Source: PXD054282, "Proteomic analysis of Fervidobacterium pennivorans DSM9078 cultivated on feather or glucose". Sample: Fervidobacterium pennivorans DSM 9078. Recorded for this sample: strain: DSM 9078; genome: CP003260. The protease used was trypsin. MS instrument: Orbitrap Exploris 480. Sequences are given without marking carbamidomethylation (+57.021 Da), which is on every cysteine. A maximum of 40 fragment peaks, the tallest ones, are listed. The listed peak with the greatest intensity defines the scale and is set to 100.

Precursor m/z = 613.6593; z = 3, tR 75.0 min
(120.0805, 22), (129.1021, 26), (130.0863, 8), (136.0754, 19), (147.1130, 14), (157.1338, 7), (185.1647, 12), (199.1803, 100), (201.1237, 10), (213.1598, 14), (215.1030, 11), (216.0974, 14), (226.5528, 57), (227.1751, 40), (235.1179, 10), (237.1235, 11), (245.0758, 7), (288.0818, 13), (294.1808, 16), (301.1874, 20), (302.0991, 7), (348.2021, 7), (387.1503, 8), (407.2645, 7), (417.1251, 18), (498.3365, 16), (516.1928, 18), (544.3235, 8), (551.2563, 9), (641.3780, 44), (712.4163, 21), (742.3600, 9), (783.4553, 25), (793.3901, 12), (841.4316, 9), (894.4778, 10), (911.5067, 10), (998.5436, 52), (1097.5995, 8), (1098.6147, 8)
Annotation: [(120.0805, "immonium F"), (129.1021, "y1-H2O"), (130.0863, "y1-NH3"), (147.1130, "y1"), (185.1647, "internal IV-CO"), (199.1803, "a2"), (213.1598, "internal IV"), (215.1030, "internal VD"), (216.0974, "internal SQ"), (227.1751, "b2"), (235.1179, "internal PH"), (245.0758, "internal DE"), (288.0818, "internal DGD"), (294.1808, "y2"), (302.0991, "internal GDE"), (348.2021, "y6-NH3++"), (387.1503, "internal VDGD"), (407.2645, "y3"), (417.1251, "internal DGDE"), (544.3235, "y4"), (641.3780, "y5"), (712.4163, "y6"), (742.3600, "b7"), (783.4553, "y7"), (841.4316, "b8"), (894.4778, "y8-NH3"), (911.5067, "y8"), (998.5436, "y9"), (1097.5995, "y10")]
Peptide: LIVDGDEVSQAAPHLFK
P(correct): 50%
Not ruled out: LIVDGDEVSQAAPHIFK - 50%